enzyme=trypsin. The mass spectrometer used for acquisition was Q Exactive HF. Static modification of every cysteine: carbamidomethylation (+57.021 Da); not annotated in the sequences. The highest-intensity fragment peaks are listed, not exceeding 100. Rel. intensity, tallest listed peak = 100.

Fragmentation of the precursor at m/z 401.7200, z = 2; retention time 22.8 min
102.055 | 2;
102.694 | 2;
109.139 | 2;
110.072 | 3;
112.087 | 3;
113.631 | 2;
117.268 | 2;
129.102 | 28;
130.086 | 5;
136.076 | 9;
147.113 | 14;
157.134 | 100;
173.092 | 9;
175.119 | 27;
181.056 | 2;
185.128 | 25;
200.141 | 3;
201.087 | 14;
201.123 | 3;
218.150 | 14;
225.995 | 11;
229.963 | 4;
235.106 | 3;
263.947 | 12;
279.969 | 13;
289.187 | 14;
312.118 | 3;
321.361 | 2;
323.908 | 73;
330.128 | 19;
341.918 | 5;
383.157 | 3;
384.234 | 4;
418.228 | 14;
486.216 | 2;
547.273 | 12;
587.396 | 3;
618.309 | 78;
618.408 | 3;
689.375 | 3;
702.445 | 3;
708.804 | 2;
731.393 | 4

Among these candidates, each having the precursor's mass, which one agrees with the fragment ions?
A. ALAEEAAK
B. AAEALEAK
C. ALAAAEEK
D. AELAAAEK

Option A, ALAEEAAK.

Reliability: very strong
Ion assignments:
m/z 147.113: y1
m/z 218.150: y2
m/z 289.187: y3
m/z 418.228: y4
m/z 547.273: y5
m/z 618.309: y6
m/z 731.393: y7
m/z 185.128: b2
m/z 129.102: y1-H2O
m/z 130.086: y1-NH3
m/z 200.141: y2-H2O
m/z 201.123: y2-NH3
m/z 157.134: a2
m/z 173.092: AE-CO internal
m/z 201.087: AE internal
m/z 312.118: AEE-H2O internal
m/z 330.128: AEE internal
m/z 102.055: immonium E